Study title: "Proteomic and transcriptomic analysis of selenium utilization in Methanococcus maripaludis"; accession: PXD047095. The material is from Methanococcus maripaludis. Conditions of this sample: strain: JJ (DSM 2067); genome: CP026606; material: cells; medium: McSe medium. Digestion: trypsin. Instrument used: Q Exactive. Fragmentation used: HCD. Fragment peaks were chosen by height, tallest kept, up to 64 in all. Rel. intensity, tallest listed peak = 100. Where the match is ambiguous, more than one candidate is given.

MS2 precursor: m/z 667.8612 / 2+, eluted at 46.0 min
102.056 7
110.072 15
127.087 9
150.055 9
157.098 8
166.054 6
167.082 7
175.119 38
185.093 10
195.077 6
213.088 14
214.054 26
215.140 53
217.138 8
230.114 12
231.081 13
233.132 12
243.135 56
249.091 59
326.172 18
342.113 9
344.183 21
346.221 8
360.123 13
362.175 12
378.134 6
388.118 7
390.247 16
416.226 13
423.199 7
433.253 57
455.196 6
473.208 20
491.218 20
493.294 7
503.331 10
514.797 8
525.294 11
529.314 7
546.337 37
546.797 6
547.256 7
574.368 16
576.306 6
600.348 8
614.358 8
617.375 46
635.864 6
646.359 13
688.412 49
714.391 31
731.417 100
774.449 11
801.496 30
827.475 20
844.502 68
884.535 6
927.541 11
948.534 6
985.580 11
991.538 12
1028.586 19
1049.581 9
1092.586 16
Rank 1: LETM[Oxidation]INAISK[Carbamyl]R 0.90
Calculated mass: 1333.7024 Da; Mass error: +4.1 ppm; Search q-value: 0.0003; Observed mass: 1333.708 Da; Order taken from the database: L1-E2
Peak annotations:
102.056 7 immonium E
110.072 15 n/a
127.087 9 n/a
150.055 9 n/a
157.098 8 n/a
166.054 6 n/a
167.082 7 n/a
175.119 38 y1
185.093 10 n/a
195.077 6 n/a
213.088 14 n/a
214.054 26 n/a
215.140 53 a2
217.138 8 n/a
230.114 12 n/a
231.081 13 internal-TM[Oxidation]-H2O
233.132 12 n/a
243.135 56 b2
249.091 59 internal-TM[Oxidation]
326.172 18 b3-H2O
342.113 9 n/a
344.183 21 b3
346.221 8 y2
360.123 13 internal-ETM[Oxidation]-H2O
362.175 12 internal-TM[Oxidation]I
378.134 6 internal-ETM[Oxidation]
388.118 7 n/a
390.247 16 n/a
416.226 13 y3-NH3
423.199 7 n/a
433.253 57 y3
455.196 6 n/a
473.208 20 b4-H2O
491.218 20 b4
493.294 7 n/a
503.331 10 n/a
514.797 8 y9-CH4SO(2+)
525.294 11 n/a
529.314 7 y4-NH3
546.337 37 y4
546.797 6 y9(2+)
547.256 7 n/a
574.368 16 n/a
576.306 6 n/a
600.348 8 y5-NH3
614.358 8 n/a
617.375 46 y5
635.864 6 p-CH4SO(2+)
646.359 13 n/a
688.412 49 n/a
714.391 31 y6-NH3
731.417 100 y6
774.449 11 n/a
801.496 30 n/a
827.475 20 y7-NH3
844.502 68 y7
884.535 6 n/a
927.541 11 y8-CH4SO
948.534 6 n/a
985.580 11 n/a
991.538 12 y8
1028.586 19 y9-CH4SO
1049.581 9 n/a
1092.586 16 y9